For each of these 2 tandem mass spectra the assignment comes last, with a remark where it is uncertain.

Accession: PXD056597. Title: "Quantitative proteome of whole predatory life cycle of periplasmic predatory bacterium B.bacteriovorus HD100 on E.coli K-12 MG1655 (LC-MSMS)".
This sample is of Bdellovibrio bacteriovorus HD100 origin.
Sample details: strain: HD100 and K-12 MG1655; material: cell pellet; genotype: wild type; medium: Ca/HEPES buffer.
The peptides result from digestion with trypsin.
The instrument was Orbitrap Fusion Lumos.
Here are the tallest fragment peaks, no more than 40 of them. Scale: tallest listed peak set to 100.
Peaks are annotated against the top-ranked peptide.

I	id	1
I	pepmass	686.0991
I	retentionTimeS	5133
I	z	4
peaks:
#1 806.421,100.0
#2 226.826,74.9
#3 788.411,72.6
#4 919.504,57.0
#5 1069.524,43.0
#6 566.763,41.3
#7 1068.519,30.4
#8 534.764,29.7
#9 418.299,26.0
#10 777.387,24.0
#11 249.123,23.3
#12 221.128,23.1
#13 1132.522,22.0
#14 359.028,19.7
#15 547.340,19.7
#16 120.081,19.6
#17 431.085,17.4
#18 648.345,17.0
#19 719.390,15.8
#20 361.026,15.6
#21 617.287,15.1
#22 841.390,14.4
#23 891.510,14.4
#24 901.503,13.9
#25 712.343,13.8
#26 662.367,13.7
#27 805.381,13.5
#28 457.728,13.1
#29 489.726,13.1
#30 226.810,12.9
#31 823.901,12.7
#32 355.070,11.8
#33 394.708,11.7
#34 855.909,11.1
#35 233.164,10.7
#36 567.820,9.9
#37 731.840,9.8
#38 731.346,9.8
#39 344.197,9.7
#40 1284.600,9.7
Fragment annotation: {"b5": 806.421, "b5-H2O": 788.411, "b6": 919.504, "y10²⁺": 566.763, "y10-CH4SO": 1068.519, "y10-CH4SO²⁺": 534.764, "b1": 418.299, "y7-CH4SO": 777.387, "TF internal": 249.123, "TF-CO internal": 221.128, "y10": 1132.522, "b2": 547.340, "immonium F": 120.081, "y6-CH4SO": 648.345, "b4": 719.390, "y11²⁺": 617.287, "y7": 841.390, "a6": 891.510, "y6": 712.343, "b3": 662.367, "y8-CH4SO²⁺": 457.728, "y8²⁺": 489.726, "y13²⁺": 731.346, "y12-CH4SO": 1284.600}
Call: [TMTpro]-IEDGSLITFLDTPGHEAFTAM[Oxidation]R
Estimated probability: 0.65
Other possibilities: [TMTpro]-LEDGSLITFLDTPGHEAFTAM[Oxidation]R (confidence 0.35)

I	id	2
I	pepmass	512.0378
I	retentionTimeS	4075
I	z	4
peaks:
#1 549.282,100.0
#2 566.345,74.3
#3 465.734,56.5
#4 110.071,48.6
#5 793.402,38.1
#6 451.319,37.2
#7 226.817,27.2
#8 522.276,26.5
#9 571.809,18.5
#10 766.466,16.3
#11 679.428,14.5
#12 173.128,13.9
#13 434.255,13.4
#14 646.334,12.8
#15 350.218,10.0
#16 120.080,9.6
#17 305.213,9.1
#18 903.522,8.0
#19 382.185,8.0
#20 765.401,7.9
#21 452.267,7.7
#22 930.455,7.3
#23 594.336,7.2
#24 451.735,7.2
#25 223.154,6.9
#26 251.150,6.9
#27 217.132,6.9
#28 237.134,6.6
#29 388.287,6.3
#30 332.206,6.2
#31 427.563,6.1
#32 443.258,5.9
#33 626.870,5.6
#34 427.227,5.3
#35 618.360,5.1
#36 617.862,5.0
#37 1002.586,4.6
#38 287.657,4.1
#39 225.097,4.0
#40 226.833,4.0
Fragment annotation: {"b2": 549.282, "y2": 566.345, "b5²⁺": 465.734, "immonium H": 110.071, "b4": 793.402, "y1": 451.319, "b6²⁺": 522.276, "b7²⁺": 571.809, "y4": 766.466, "y3": 679.428, "b1": 434.255, "b3": 646.334, "HIV internal": 350.218, "immonium F": 120.080, "intact tag": 305.213, "y5": 903.522, "PFH internal": 382.185, "y5²⁺": 452.267, "b5": 930.455, "PFHIV internal": 594.336, "HI-CO internal": 223.154, "HI internal": 251.150, "VH internal": 237.134, "b8³⁺ M+1": 427.563, "y5-H2O²⁺": 443.258, "y8²⁺": 626.870, "b8³⁺": 427.227, "y8-NH3²⁺": 618.360, "y8-H2O²⁺": 617.862, "y6": 1002.586, "HS internal": 225.097}
Call: [TMTpro]-EDPFHIVHSIDK[TMTpro]
Estimated probability: 0.65
Other possibilities: [TMTpro]-EDPFHLVHSIDK[TMTpro] (confidence 0.35)